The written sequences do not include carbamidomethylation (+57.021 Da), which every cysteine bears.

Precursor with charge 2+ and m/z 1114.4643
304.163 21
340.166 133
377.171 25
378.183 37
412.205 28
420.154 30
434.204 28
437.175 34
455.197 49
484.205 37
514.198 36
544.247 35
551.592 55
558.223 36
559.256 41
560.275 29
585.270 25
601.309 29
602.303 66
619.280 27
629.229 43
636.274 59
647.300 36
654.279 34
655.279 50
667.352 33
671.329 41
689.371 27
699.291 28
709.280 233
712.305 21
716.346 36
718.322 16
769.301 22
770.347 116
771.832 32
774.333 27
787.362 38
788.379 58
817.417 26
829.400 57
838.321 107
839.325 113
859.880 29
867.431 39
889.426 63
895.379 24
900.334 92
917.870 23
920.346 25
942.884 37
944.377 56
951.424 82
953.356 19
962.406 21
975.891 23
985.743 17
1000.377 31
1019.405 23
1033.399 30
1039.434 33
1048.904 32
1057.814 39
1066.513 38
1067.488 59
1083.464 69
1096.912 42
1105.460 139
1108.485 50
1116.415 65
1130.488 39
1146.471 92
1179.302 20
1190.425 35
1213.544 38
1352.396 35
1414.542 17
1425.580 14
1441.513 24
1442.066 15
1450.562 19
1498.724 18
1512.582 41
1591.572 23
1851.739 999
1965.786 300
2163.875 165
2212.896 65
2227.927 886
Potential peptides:
1. VYNPQNAEDDMIEM[Oxidation]EEER | 99%
Mods: oxidation on M14
Chemical formula: C90H138N24O38S2
Theoretical neutral mass: 2226.9045 Da
Precursor error: +4.3 ppm
Backbone bonds with an ion: 10 of 17
Neutral mass: 2226.914 Da
Residues the ladder does not order: V1-Y2, P4-Q5, E8-D10, M14-E16, E17-R18
Annotated peaks:
mz,ion
304.163,y2
709.280,y5
838.321,y6
951.424,y7
1512.582,y12
1851.739,y15
1965.786,y16
602.303,b5
716.346,b6
787.362,b7
1146.471,b10
774.333,y6-64
917.870,y15-17^2
585.270,b5-17
770.347,b7-17
1105.460,parent-18^2
2227.927,parent
839.325,y6 M+1

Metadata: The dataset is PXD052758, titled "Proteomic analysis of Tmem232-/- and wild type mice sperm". Organism(s): Mus musculus. Sample conditions: material: sperm from caudal epididymis; time: 8 weeks old; multiplexed genotypes: Tmem232 knockout and wild type. Digestion was done with trypsin. Measured on timsTOF Pro. The peak lists were processed by MaxQuant, which moves fragments of known charge to their 1+ m/z.